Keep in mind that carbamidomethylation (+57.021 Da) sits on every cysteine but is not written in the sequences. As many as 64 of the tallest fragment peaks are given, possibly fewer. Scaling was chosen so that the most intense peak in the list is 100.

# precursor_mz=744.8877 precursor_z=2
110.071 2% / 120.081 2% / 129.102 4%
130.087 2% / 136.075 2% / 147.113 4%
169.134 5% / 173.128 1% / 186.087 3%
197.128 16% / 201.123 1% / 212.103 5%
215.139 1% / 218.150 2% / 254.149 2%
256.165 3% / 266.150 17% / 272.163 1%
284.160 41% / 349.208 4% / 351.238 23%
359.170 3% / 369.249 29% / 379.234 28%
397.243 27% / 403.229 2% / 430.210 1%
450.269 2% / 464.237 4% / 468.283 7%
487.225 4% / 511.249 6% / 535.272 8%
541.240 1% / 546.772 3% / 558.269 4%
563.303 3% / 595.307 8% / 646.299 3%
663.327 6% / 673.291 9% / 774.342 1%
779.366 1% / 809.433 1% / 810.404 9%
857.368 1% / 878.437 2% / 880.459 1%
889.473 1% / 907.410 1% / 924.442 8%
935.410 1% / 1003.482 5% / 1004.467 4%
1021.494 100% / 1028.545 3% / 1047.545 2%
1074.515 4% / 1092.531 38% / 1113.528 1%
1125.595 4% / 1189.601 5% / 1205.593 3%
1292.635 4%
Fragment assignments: 120.081 (F immonium), 129.102 (y1-H2O), 130.087 (y1-NH3), 147.113 (y1), 169.134 (a2), 173.128 (internal-SI-CO), 197.128 (b2), 201.123 (internal-SI), 212.103 (internal-PN), 256.165 (a3), 266.150 (b3-H2O), 284.160 (b3), 349.208 (y3), 359.170 (internal-PNF), 369.249 (a4), 379.234 (b4-H2O), 397.243 (b4), 430.210 (internal-APNF), 450.269 (b5-H2O), 464.237 (y4), 468.283 (b5), 511.249 (y9++), 535.272 (y5), 546.772 (y10++), 558.269 (internal-PNFQA), 646.299 (y6-NH3), 663.327 (y6), 673.291 (internal-PNFQAD), 810.404 (y7), 907.410 (y8-NH3), 924.442 (y8), 1003.482 (y9-H2O), 1004.467 (y9-NH3), 1021.494 (y9), 1074.515 (y10-H2O), 1092.531 (y10), 1292.635 (y12)
Proposed peptide: [+26.0157]-LGSIAPNFQADTTK
Confidence: very likely
Modifications: an acetaldehyde adduct on the N-terminus
Monoisotopic mass: 1487.7620 Da
Error: -0.8 ppm
Intensity explained: 83%
Bonds covered: 11 of 13
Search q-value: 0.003
Protein match: Thioredoxin domain-containing protein (SMACR_07435, A0A8S8ZLW2)
Residues: 12-25
Order not shown by the fragments: L1-G2

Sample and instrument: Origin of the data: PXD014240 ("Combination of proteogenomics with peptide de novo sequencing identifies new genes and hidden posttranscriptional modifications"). The sample material stems from Sordaria macrospora. Conditions of this sample: strain: R19027 (wild type); genotype: wild type; genome: PRJNA391581; material: mycelium; time: 7 days; medium: BMM liquid medium; method: trypsin digestion, pH 8. Protein digestion was performed with trypsin.